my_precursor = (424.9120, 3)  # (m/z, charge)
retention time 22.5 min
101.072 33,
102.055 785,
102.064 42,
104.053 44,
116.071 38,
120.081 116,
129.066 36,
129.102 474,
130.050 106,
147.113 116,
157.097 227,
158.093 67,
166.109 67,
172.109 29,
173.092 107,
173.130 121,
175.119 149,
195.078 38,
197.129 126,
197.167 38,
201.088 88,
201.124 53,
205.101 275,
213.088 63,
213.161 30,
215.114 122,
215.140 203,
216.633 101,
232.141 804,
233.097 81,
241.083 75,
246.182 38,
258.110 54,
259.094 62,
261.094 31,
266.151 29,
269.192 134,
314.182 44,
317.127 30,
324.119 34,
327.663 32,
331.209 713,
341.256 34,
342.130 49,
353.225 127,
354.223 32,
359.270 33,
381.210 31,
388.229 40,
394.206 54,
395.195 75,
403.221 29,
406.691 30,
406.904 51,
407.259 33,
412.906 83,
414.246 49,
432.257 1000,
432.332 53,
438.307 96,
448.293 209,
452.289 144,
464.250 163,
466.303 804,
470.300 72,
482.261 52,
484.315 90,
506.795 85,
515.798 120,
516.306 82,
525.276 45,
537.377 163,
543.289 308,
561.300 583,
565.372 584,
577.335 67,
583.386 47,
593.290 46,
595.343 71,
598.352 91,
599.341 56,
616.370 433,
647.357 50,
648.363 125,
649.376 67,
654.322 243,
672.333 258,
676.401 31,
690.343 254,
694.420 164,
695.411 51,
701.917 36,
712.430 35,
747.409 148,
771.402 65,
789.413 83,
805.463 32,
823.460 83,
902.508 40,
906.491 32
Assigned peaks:
175.119,y1
232.141,y2
331.209,y3
166.109,y3^2
432.257,y4
216.633,y4^2
561.300,y5
690.343,y6
789.413,y7
902.508,y8
515.798,y9^2
484.315,b4
583.386,b5
712.430,b6
158.093,y1-NH3
215.114,y2-NH3
314.182,y3-NH3
414.246,y4-H2O
543.289,y5-H2O
672.333,y6-H2O
771.402,y7-H2O
506.795,y9-H2O^2
353.225,b3-H2O
466.303,b4-H2O
565.372,b5-H2O
694.420,b6-H2O
823.460,b7-H2O
102.055,a1
215.140,a2
129.102,int(VG-CO)
157.097,int(VG)
173.130,int(TV-CO)
201.124,int(TV)
213.161,int(LV)
241.083,int(EE-H2O)
259.094,int(EE)
341.256,int(KLV)
470.300,int(KLVE)
Sequences that fit:
  EIKLVEETVGR, 99%
Mods: none | Chemical formula: C55H97N15O19 | Calculated mass: 1271.7085 Da | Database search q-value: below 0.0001

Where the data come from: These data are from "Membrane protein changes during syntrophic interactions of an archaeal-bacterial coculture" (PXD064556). Species in the dataset: Nitratidesulfovibrio vulgaris str. Hildenborough and Methanococcus maripaludis S2. Cleaved with trypsin. Setup: Orbitrap Exploris 480, HCD.